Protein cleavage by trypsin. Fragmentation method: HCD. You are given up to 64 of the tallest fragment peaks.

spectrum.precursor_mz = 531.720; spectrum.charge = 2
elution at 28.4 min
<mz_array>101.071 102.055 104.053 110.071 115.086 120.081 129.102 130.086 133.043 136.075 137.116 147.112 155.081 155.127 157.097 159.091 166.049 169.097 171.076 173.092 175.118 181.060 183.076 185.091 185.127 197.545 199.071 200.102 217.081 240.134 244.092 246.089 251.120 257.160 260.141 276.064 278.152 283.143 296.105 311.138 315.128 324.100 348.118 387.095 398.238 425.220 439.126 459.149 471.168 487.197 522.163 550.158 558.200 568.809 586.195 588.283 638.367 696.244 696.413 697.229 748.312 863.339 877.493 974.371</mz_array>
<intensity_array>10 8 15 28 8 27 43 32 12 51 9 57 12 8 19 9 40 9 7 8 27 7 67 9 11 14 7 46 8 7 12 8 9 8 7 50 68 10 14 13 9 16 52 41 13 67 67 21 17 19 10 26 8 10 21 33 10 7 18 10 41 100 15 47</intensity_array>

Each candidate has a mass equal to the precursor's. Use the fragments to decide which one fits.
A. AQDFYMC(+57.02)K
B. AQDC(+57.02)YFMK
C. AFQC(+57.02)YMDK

B, namely AQDC(+57.02)YFMK. How many b and y ions match? 5 for A, 8 for B and 1 for C.

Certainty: 0.99
What each peak is: 147.112 y1, 278.152 y2, 425.220 y3, 588.283 y4, 748.312 y5, 863.339 y6, 200.102 b2, 315.128 b3, 129.102 y1-H2O, 130.086 y1-NH3, 260.141 y2-H2O, 974.371 y7-NH3, 487.197 y7-H2O++, 183.076 b2-NH3, 244.092 internal QD, 276.064 internal DC(+57.02), 283.143 internal YF-CO, 296.105 internal C(+57.02)Y-CO, 311.138 internal YF, 324.100 internal C(+57.02)Y, 439.126 internal DC(+57.02)Y, 471.168 internal C(+57.02)YF, 586.195 internal DC(+57.02)YF, 101.071 Imm-Q, 104.053 Imm-M, 120.081 Imm-F, 133.043 Imm-C(cam), 136.075 Imm-Y